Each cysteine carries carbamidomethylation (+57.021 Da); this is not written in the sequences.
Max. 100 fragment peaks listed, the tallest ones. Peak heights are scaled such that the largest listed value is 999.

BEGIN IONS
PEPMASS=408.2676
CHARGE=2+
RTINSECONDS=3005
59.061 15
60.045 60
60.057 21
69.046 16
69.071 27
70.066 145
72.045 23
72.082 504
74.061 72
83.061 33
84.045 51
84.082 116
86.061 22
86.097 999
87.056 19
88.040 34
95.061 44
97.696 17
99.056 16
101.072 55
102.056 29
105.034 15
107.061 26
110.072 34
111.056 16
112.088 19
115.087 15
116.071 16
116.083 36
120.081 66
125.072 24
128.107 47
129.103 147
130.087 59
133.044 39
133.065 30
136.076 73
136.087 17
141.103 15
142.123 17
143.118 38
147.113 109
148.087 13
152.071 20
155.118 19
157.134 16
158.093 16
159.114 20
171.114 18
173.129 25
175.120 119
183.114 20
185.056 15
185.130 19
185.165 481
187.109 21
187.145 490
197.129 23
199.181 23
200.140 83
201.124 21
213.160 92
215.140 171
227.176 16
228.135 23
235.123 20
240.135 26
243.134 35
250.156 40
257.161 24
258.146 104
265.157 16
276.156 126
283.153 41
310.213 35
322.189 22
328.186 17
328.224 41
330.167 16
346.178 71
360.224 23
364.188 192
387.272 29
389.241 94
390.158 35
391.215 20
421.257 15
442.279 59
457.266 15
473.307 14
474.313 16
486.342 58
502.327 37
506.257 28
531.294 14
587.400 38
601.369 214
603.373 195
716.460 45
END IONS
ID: VITLIEK
ID confidence: near certain, 98%
Monoisotopic mass: 814.5164 Da
Precursor mass error: +5.2 ppm
Backbone bonds with an ion: 6 of 6
Precursor neutral mass: 814.521 Da
Marked peaks:
- 72.082: imm. V
- 74.061: imm. T
- 84.045: imm. E-18
- 84.082: imm. K-17
- 86.097: imm. L/I
- 102.056: imm. E
- 129.103: y1-18
- 130.087: y1-17
- 147.113: y1
- 185.165: a2
- 187.145: internal-IT-28
- 197.129: internal-IT-18
- 199.181: internal-LI-28
- 213.160: b2
- 215.140: internal-IT
- 227.176: internal-LI
- 243.134: internal-IE
- 258.146: y2-18
- 276.156: y2
- 310.213: internal-ITL-18
- 328.224: internal-ITL
- 389.241: y3
- 457.266: internal-TLIE
- 502.327: y4
- 603.373: y5
- 716.460: y6

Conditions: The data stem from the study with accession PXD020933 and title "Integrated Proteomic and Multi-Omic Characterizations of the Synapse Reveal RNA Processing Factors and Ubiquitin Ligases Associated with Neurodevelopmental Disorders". The study's record names Homo sapiens and Mus musculus. The sample: material: cortex; genotype: wild type; treatment: immunoprecipitation with anti-CUL3; time: adult; extract: immunoprecipitate. Cleaved with trypsin. Instrument and fragmentation method: Q Exactive, HCD.